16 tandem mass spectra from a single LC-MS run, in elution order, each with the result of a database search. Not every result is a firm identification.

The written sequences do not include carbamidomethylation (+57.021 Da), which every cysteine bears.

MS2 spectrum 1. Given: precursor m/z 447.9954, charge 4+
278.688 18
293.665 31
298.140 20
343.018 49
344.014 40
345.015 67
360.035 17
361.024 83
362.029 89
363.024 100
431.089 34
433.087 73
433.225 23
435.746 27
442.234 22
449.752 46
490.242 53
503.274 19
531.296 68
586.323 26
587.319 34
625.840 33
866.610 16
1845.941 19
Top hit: TPPSRPAKAPAEPAAEAK
Estimated confidence: 0.60
Observed mass: 1787.952 Da
Ions assigned:
* 586.323 = y(6)
* 293.665 = y(6)++
* 442.234 = y(9)++
* 625.840 = y(13)++
* 433.225 = y(9)-H2O++

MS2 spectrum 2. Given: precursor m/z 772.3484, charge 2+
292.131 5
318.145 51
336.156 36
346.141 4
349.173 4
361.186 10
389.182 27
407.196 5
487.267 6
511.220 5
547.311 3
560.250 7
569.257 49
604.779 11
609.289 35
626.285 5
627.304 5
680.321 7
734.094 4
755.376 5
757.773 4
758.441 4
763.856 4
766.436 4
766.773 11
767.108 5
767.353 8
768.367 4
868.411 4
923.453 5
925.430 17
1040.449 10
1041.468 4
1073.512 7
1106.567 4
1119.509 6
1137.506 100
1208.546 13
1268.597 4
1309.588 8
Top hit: AYTAPDGTSAPYSDK
Estimated confidence: 0.99
Modified residues: none
Elemental formula: C67H98N16O26
Theoretical neutral mass: 1542.6838 Da
Precursor error: -1.0 ppm
Explained intensity: 78%
Protein match: Dipeptidyl-peptidase (MXAN_2498, Q1D9F6)
Species: Myxococcus xanthus
Observed mass: 1542.682 Da
Ions assigned:
* 349.173 = y(3)
* 609.289 = y(5)
* 680.321 = y(6)
* 767.353 = y(7)
* 868.411 = y(8)
* 925.430 = y(9)
* 1040.449 = y(10)
* 1137.506 = y(11)
* 569.257 = y(11)++
* 1208.546 = y(12)
* 604.779 = y(12)++
* 1309.588 = y(13)
* 336.156 = b(3)
* 407.196 = b(4)
* 1119.509 = y(11)-H2O
* 560.250 = y(11)-H2O++
* 318.145 = b(3)-H2O
* 389.182 = b(4)-H2O

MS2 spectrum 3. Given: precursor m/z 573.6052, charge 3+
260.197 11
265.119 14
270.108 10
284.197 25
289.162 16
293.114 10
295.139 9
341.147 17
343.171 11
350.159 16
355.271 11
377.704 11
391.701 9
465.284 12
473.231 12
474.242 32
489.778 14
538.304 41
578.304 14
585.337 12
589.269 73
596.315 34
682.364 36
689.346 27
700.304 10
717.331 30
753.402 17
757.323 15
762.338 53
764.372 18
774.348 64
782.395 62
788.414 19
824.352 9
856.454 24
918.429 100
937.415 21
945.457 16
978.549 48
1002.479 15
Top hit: EGRPGVWYGQNGEGGR
Estimated confidence: 0.90
Modified residues: none
Elemental formula: C73H107N25O24
Theoretical neutral mass: 1717.7921 Da
Precursor error: +1.0 ppm
Explained intensity: 43%
Protein match: MYXO-CTERM sorting domain-containing protein (HNV28_13660, A0A7Y4IHU8)
Species: Myxococcus xanthus
Observed mass: 1717.794 Da
Ions assigned:
* 289.162 = y(3)
* 589.269 = y(6)
* 295.139 = y(6)++
* 717.331 = y(7)
* 774.348 = y(8)
* 937.415 = y(9)
* 343.171 = b(3)
* 596.315 = b(6)
* 782.395 = b(7)
* 391.701 = b(7)++
* 945.457 = b(8)
* 473.231 = b(8)++
* 1002.479 = b(9)
* 700.304 = y(7)-NH3
* 350.159 = y(7)-H2O++
* 757.323 = y(8)-NH3
* 578.304 = b(6)-H2O

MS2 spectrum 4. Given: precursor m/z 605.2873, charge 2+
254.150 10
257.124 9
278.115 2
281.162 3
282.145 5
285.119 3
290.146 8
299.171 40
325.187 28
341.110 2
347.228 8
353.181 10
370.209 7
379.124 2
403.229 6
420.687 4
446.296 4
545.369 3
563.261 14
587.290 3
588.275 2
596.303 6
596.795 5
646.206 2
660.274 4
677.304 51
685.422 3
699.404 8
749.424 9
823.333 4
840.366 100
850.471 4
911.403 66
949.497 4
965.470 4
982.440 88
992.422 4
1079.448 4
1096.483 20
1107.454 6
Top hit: LNAAYNCIDR
Estimated confidence: 0.99
Modified residues: only the fixed ones
Elemental formula: C50H80N16O17S
Theoretical neutral mass: 1208.5608 Da
Precursor error: -0.6 ppm
Explained intensity: 79%
Protein match: Acetyl-coenzyme A synthetase (acsA, Q1D030)
Species: Myxococcus xanthus
Observed mass: 1208.560 Da
Ions assigned:
* 290.146 = y(2)
* 403.229 = y(3)
* 563.261 = y(4)
* 677.304 = y(5)
* 840.366 = y(6)
* 420.687 = y(6)++
* 911.403 = y(7)
* 982.440 = y(8)
* 1096.483 = y(9)
* 299.171 = b(3)
* 370.209 = b(4)
* 660.274 = y(5)-NH3
* 823.333 = y(6)-NH3
* 1079.448 = y(9)-NH3
* 281.162 = b(3)-H2O
* 282.145 = b(3)-NH3
* 353.181 = b(4)-NH3
* 257.124 = int NAA
* 278.115 = int YN

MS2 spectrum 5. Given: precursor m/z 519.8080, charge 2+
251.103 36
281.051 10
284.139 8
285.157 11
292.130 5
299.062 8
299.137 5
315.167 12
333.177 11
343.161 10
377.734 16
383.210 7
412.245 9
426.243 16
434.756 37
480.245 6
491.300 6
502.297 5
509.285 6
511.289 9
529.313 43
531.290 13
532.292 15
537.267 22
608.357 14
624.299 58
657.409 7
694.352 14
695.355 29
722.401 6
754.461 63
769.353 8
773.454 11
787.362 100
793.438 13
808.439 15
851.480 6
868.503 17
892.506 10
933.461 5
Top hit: GLNPKPWVK
Estimated confidence: 0.99
Modified residues: none
Elemental formula: C50H79N13O11
Theoretical neutral mass: 1037.6022 Da
Precursor error: -0.7 ppm
Explained intensity: 39%
Protein match: Aconitate hydratase (acnA, Q1DCK3)
Species: Myxococcus xanthus
Observed mass: 1037.601 Da
Ions assigned:
* 529.313 = y(4)
* 657.409 = y(5)
* 754.461 = y(6)
* 377.734 = y(6)++
* 868.503 = y(7)
* 434.756 = y(7)++
* 491.300 = y(8)++
* 285.157 = b(3)
* 793.438 = b(7)
* 892.506 = b(8)
* 851.480 = y(7)-NH3
* 426.243 = y(7)-NH3++
* 383.210 = int PWV
* 509.285 = int PKPW
* 608.357 = int PKPWV
Looks chimeric with: SYYSGFEGK/2 at m/z 519.23, with b(2) 251.103, y(3) 333.177, y(4) 480.245, y(5) 537.267, y(6) 624.299, y(7) 787.362

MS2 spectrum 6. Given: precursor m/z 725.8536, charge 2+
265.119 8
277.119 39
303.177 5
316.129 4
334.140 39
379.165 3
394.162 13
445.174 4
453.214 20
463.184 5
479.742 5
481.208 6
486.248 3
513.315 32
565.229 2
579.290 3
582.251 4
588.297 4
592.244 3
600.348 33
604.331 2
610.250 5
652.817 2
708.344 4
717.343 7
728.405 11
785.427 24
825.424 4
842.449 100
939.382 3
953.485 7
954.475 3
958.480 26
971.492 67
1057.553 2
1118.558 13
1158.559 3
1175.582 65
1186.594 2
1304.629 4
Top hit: TYEVPIENGCIR
Estimated confidence: 0.90
Modified residues: only the fixed ones
Elemental formula: C62H99N17O21S
Theoretical neutral mass: 1449.6922 Da
Precursor error: +0.3 ppm
Explained intensity: 11%
Protein match: Citrate synthase (gltA, Q1D6L0)
Species: Myxococcus xanthus
Observed mass: 1449.693 Da
Ions assigned:
* 958.480 = y(8)
* 479.742 = y(8)++
* 1057.553 = y(9)
* 1186.594 = y(10)
* 265.119 = b(2)
* 394.162 = b(3)
* 717.343 = prec-NH3++

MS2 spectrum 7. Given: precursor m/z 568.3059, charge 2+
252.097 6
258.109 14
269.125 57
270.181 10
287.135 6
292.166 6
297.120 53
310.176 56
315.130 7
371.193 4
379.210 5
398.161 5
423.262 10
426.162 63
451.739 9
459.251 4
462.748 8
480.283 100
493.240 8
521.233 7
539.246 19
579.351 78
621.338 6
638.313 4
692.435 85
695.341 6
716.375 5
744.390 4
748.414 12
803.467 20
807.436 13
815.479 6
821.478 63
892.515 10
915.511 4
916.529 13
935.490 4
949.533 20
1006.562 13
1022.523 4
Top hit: EGGAELVGLYK
Estimated confidence: 0.99
Modified residues: none
Elemental formula: C51H82N12O17
Theoretical neutral mass: 1134.5921 Da
Precursor error: +4.5 ppm
Explained intensity: 78%
Protein match: Malate dehydrogenase (mdh, Q6ZZC6)
Species: Myxococcus xanthus
Observed mass: 1134.597 Da
Ions assigned:
* 310.176 = y(2)
* 423.262 = y(3)
* 480.283 = y(4)
* 579.351 = y(5)
* 692.435 = y(6)
* 821.478 = y(7)
* 892.515 = y(8)
* 949.533 = y(9)
* 1006.562 = y(10)
* 315.130 = b(4)
* 292.166 = y(2)-H2O
* 803.467 = y(7)-H2O
* 297.120 = b(4)-H2O
* 426.162 = b(5)-H2O
* 539.246 = b(6)-H2O
* 638.313 = b(7)-H2O
* 695.341 = b(8)-H2O
* 287.135 = a(4)
* 258.109 = int GAE
* 270.181 = int LVG
* 371.193 = int GAEL

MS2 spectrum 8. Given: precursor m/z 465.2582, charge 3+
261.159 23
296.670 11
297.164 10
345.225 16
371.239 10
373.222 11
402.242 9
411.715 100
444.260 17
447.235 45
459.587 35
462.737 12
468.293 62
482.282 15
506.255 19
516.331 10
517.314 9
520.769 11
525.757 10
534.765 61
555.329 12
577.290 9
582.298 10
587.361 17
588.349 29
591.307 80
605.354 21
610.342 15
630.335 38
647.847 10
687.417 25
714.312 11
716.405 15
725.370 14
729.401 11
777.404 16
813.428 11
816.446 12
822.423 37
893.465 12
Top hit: VLLGSFGDHPPVR
Estimated confidence: 0.99
Modified residues: none
Elemental formula: C64H100N18O17
Theoretical neutral mass: 1392.7514 Da
Precursor error: +1.0 ppm
Explained intensity: 38%
Protein match: Probable potassium transport system protein Kup (kup, Q1DFF8)
Species: Myxococcus xanthus
Observed mass: 1392.753 Da
Ions assigned:
* 371.239 = y(3)
* 468.293 = y(4)
* 605.354 = y(5)
* 777.404 = y(7)
* 462.737 = y(8)++
* 506.255 = y(9)++
* 534.765 = y(10)++
* 591.307 = y(11)++
* 647.847 = y(12)++
* 525.757 = y(10)-H2O++
* 582.298 = y(11)-H2O++
* 459.587 = prec-NH3+++
Looks chimeric with: LSVWAPTR/2 at m/z 465.26, with y(3) 373.222, y(4) 444.260, y(5) 630.335, y(6) 729.401

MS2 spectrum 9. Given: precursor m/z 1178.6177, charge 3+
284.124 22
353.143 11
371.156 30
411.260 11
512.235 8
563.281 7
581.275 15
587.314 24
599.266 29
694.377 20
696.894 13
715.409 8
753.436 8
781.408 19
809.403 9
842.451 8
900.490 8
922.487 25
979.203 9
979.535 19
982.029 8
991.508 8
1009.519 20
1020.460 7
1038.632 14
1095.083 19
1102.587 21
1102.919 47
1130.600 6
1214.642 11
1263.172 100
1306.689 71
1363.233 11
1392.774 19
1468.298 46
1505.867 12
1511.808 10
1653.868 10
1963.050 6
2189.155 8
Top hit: VEPDASPLISPPAAPEPSASDLPQEPLLKPLSDR
Estimated confidence: 0.90
Modified residues: none
Elemental formula: C157H253N39O53
Theoretical neutral mass: 3532.8301 Da
Precursor error: +0.3 ppm
Explained intensity: 86%
Protein match: DNA-binding response regulator, LuxR family (MXAN_4072, Q1D523)
Species: Myxococcus xanthus
Observed mass: 3532.831 Da
Ions assigned:
* 587.314 = y(5)
* 715.409 = y(6)
* 1038.632 = y(9)
* 1392.774 = y(12)
* 696.894 = y(12)++
* 1505.867 = y(13)
* 753.436 = y(13)++
* 1963.050 = y(18)
* 982.029 = y(18)++
* 2189.155 = y(20)
* 1095.083 = y(20)++
* 1130.600 = y(21)++
* 1214.642 = y(23)++
* 1263.172 = y(24)++
* 1306.689 = y(25)++
* 1363.233 = y(26)++
* 1468.298 = y(28)++
* 1511.808 = y(29)++
* 1102.587 = y(32)+++
* 512.235 = b(5)
* 599.266 = b(6)
* 809.403 = b(8)
* 922.487 = b(9)
* 1009.519 = b(10)
* 991.508 = b(10)-H2O
* 781.408 = a(8)
* 284.124 = int PDA
* 371.156 = int PDAS
* 411.260 = int SPLI
* 563.281 = int PPAAPE
* 1102.919 = y(32)+++ M+1

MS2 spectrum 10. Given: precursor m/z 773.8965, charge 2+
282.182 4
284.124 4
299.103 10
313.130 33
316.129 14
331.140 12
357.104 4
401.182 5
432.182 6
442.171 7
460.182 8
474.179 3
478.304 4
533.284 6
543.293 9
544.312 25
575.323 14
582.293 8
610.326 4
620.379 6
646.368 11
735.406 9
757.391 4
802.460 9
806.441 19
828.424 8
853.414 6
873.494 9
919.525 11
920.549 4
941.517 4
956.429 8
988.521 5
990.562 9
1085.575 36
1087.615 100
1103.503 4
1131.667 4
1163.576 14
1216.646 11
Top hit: GSWEPALADAAFALK
Estimated confidence: 0.99
Modified residues: none
Elemental formula: C72H107N17O21
Theoretical neutral mass: 1545.7827 Da
Precursor error: -2.8 ppm
Explained intensity: 55%
Protein match: Periplasmic chaperone PpiD (MXAN_2644, Q1D910)
Species: Myxococcus xanthus
Observed mass: 1545.778 Da
Ions assigned:
* 478.304 = y(4)
* 620.379 = y(6)
* 735.406 = y(7)
* 806.441 = y(8)
* 919.525 = y(9)
* 990.562 = y(10)
* 1087.615 = y(11)
* 544.312 = y(11)++
* 331.140 = b(3)
* 460.182 = b(4)
* 313.130 = b(3)-H2O
* 442.171 = b(4)-H2O
* 282.182 = int PAL
* 316.129 = int WE
Looks chimeric with: VTTEDPANQFMPDAGVITAWR/3 at m/z 773.71, with y(4) 533.284, y(5) 646.368, y(7) 802.460, y(8) 873.494, b(9) 956.429, y(9) 988.521, y(10) 1085.575, b(10) 1103.503

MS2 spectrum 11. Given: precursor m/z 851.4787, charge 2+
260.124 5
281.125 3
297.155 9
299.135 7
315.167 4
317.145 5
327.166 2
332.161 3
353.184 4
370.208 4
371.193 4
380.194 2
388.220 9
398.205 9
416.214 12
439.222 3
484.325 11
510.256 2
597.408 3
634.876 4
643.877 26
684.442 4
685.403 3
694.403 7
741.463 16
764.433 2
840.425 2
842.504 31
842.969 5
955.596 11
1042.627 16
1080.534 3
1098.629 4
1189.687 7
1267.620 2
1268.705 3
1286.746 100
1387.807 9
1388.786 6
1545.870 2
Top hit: GVSATPFSLTGSLPLVR
Estimated confidence: 0.99
Modified residues: none
Elemental formula: C77H128N20O23
Theoretical neutral mass: 1700.9461 Da
Precursor error: -1.9 ppm
Explained intensity: 84%
Protein match: Peptidase homolog, M20 family (MXAN_0255, Q1DFN7)
Species: Myxococcus xanthus
Observed mass: 1700.943 Da
Ions assigned:
* 484.325 = y(4)
* 597.408 = y(5)
* 684.442 = y(6)
* 741.463 = y(7)
* 842.504 = y(8)
* 955.596 = y(9)
* 1042.627 = y(10)
* 1189.687 = y(11)
* 1286.746 = y(12)
* 643.877 = y(12)++
* 1387.807 = y(13)
* 694.403 = y(13)++
* 1545.870 = y(15)
* 315.167 = b(4)
* 416.214 = b(5)
* 634.876 = y(12)-H2O++
* 685.403 = y(13)-H2O++
* 764.433 = y(15)-H2O++
* 297.155 = b(4)-H2O
* 398.205 = b(5)-H2O
* 388.220 = a(5)
* 842.969 = prec-NH3++
* 260.124 = int SAT
* 332.161 = int PFS

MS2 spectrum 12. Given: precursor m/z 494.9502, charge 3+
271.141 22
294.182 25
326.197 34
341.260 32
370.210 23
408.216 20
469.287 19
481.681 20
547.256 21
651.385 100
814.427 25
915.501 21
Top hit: GGGVVVVTYPFIFK
Estimated confidence: 0.90
Modified residues: none
Elemental formula: C74H111N15O17
Theoretical neutral mass: 1481.8282 Da
Precursor error: +0.4 ppm
Explained intensity: 62%
Protein match: FHA domain/TonB domain protein (MXAN_4867, Q1D2U8)
Species: Myxococcus xanthus
Observed mass: 1481.829 Da
Ions assigned:
* 294.182 = y(2)
* 651.385 = y(5)
* 326.197 = y(5)++
* 915.501 = y(7)
* 271.141 = b(4)
* 370.210 = b(5)

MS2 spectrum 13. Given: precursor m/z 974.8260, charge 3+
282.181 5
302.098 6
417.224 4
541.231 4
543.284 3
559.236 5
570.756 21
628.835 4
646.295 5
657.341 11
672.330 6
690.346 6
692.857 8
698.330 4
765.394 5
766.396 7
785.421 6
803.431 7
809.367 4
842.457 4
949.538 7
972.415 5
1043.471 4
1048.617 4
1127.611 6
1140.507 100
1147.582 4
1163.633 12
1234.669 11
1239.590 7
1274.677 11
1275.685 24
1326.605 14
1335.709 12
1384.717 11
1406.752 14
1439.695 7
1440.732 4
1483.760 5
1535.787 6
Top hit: TIAEQFLGGPIEGAVISVPAYYNDNQR
Estimated confidence: 0.99
Modified residues: none
Elemental formula: C131H200N34O42
Theoretical neutral mass: 2921.4559 Da
Precursor error: +0.1 ppm
Explained intensity: 57%
Protein match: DnaK family protein (MXAN_3474, Q1D6Q3)
Species: Myxococcus xanthus
Observed mass: 2921.456 Da
Ions assigned:
* 417.224 = y(3)
* 646.295 = y(5)
* 809.367 = y(6)
* 972.415 = y(7)
* 1043.471 = y(8)
* 1140.507 = y(9)
* 570.756 = y(9)++
* 1239.590 = y(10)
* 1326.605 = y(11)
* 1439.695 = y(12)
* 543.284 = b(5)
* 690.346 = b(6)
* 803.431 = b(7)
* 1127.611 = b(11)
* 1384.717 = b(14)
* 1483.760 = b(15)
* 672.330 = b(6)-H2O
* 785.421 = b(7)-H2O
* 842.457 = b(8)-H2O
Looks chimeric with: GEDLEATADVAEVVSFAVK/2 at m/z 975.49, with b(3) 302.098, y(9) 949.538, y(11) 1163.633, y(12) 1234.669, y(14) 1406.752

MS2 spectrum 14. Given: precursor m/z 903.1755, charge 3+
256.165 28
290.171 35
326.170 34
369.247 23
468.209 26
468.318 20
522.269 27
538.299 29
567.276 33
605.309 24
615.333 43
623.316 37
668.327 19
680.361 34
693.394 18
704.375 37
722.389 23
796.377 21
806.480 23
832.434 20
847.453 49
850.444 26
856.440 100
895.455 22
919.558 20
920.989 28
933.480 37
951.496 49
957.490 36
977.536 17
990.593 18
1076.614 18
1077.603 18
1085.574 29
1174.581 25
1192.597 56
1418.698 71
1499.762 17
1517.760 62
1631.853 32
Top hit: ALALVAPAGAQLPEAENTALLNSFVVK
Estimated confidence: 0.90
Modified residues: none
Elemental formula: C123H203N31O37
Theoretical neutral mass: 2706.4956 Da
Precursor error: +3.3 ppm
Explained intensity: 19%
Protein match: Hydrolase, alpha/beta fold family (MXAN_5745, Q1D0E1)
Species: Myxococcus xanthus
Observed mass: 2706.505 Da
Ions assigned:
* 693.394 = y(6)
* 806.480 = y(7)
* 919.558 = y(8)
* 990.593 = y(9)
* 1631.853 = y(15)
* 256.165 = b(3)
* 369.247 = b(4)
* 468.318 = b(5)
* 1517.760 = y(14)-NH3

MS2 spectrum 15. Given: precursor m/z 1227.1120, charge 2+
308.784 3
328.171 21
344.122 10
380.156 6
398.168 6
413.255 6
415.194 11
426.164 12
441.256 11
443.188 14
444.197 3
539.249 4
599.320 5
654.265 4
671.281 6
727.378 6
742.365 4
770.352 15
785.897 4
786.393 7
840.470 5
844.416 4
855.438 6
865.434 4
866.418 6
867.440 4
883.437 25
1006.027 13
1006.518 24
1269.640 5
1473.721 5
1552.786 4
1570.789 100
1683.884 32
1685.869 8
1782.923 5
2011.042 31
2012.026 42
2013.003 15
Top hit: GDGNVPMVLPGFNTDVLGAGFTFK
Estimated confidence: 0.90
Modified residues: none
Elemental formula: C112H169N27O33S
Theoretical neutral mass: 2452.2097 Da
Precursor error: -0.1 ppm
Explained intensity: 74%
Protein match: Semialdehyde dehydrogenase family protein (MXAN_2560, Q1D994)
Species: Myxococcus xanthus
Observed mass: 2452.209 Da
Ions assigned:
* 599.320 = y(5)
* 727.378 = y(7)
* 840.470 = y(8)
* 1269.640 = y(12)
* 1473.721 = y(14)
* 1570.789 = y(15)
* 785.897 = y(15)++
* 1683.884 = y(16)
* 1782.923 = y(17)
* 2011.042 = y(19)
* 1006.027 = y(19)++
* 344.122 = b(4)
* 443.188 = b(5)
* 671.281 = b(7)
* 770.352 = b(8)
* 883.437 = b(9)
* 1552.786 = y(15)-H2O
* 426.164 = b(5)-NH3
* 654.265 = b(7)-NH3
* 865.434 = b(9)-H2O
* 866.418 = b(9)-NH3
* 415.194 = a(5)
* 855.438 = a(9)
* 328.171 = int VPM
* 441.256 = int PMVL
* 786.393 = y(15)++ M+1

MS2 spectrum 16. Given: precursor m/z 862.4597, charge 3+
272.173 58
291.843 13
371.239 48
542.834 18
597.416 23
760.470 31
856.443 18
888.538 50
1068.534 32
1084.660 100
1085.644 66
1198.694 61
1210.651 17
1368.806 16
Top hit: VTEQVDALETMAVNPVQYLLVPR
Estimated confidence: 0.90
Modified residues: none
Elemental formula: C115H189N29O36S
Theoretical neutral mass: 2584.3571 Da
Precursor error: +0.1 ppm
Explained intensity: 83%
Protein match: ABC transporter, permease protein (MXAN_3717, Q1D620)
Species: Myxococcus xanthus
Observed mass: 2584.357 Da
Ions assigned:
* 272.173 = y(2)
* 371.239 = y(3)
* 597.416 = y(5)
* 760.470 = y(6)
* 888.538 = y(7)
* 1084.660 = y(9)
* 542.834 = y(9)++
* 1198.694 = y(10)
* 1368.806 = y(12)
* 856.443 = b(8)
* 1068.534 = b(10)-H2O

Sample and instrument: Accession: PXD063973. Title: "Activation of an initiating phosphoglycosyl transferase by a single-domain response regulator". The sample derives from Myxococcus xanthus DK 1622. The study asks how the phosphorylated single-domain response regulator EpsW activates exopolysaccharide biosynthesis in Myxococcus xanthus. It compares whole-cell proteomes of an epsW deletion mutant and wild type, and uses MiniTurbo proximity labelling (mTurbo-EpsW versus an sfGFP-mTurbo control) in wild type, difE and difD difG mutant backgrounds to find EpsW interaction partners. Sample conditions: strain: DK1622 background; material: cells. Proteolytic enzyme: trypsin. Spectra from Orbitrap Exploris 480, fragmentation method HCD.